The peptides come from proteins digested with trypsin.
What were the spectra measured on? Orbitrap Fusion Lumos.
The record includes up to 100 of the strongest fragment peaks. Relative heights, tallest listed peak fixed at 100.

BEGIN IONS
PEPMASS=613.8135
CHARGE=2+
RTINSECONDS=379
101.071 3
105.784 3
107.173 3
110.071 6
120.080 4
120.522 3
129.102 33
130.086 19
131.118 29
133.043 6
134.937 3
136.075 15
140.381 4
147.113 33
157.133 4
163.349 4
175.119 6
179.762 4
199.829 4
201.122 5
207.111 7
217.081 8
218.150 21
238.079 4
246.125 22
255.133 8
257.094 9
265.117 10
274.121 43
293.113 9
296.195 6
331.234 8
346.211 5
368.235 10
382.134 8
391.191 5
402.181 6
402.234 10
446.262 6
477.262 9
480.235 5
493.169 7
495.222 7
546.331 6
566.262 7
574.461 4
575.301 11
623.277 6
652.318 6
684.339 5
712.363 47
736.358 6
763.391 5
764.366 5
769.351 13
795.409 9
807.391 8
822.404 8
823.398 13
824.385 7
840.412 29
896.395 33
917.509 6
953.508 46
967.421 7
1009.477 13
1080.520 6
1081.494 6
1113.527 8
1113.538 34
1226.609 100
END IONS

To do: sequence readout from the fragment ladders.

From precursor m/z 613.8135 and charge 2+, the neutral mass comes to 1225.612 Da.

y series read C-terminus first; origin at water plus a proton (19.018):
y1 147.113: +128.095 = K
y2 218.150: +71.037 = A
y3 331.234: +113.084 = L/I
y4 446.262: +115.028 = D
y5 575.301: +129.039 = E
y6 712.363: +137.062 = H
y7 840.412: +128.049 = Q
y8 953.508: +113.096 = L/I
y9 1113.538: +160.030 = C(+57.02)
Interval from the last y ion to the full peptide (MH+): 113.08 = L/I

Beginning at a proton (1.007), read the b ions from the N-terminus:
b2 274.121: +273.114 = a gap, perhaps C(+57.02) + L/I, or S + W
b? 652.318: +378.197 = an unassigned stretch
b? 896.395: +244.077 = a gap, perhaps D + E, or M(+15.99) + P
b? 1009.477: +113.082 = L/I
b? 1080.520: +71.043 = A
From the final b ion to the full peptide (MH+, water subtracted): 128.09 = K

Record: peptide LC[+57.0215]LQHEDLAK, matched; mass 1225.613 Da, calculated. Note that the steps do not separate L from I.

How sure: confident
Fragment assignments: {"y1": 147.113, "y2": 218.150, "y3": 331.234, "y4": 446.262, "y5": 575.301, "y6": 712.363, "y7": 840.412, "y8": 953.508, "y8^2+": 477.262, "y9": 1113.538, "b2": 274.121, "b5": 652.318, "b6^2+": 391.191, "b7": 896.395, "b8": 1009.477, "b9": 1080.520, "y1-H2O": 129.102, "y1-NH3": 130.086, "y2-NH3": 201.122, "y7-H2O": 822.404, "y7-NH3": 823.398, "a2": 246.125, "internal HED": 382.134, "internal C[+57.0215]LQ": 402.181, "internal HEDL": 495.222, "imm Q": 101.071, "imm H": 110.071, "imm C(cam)": 133.043}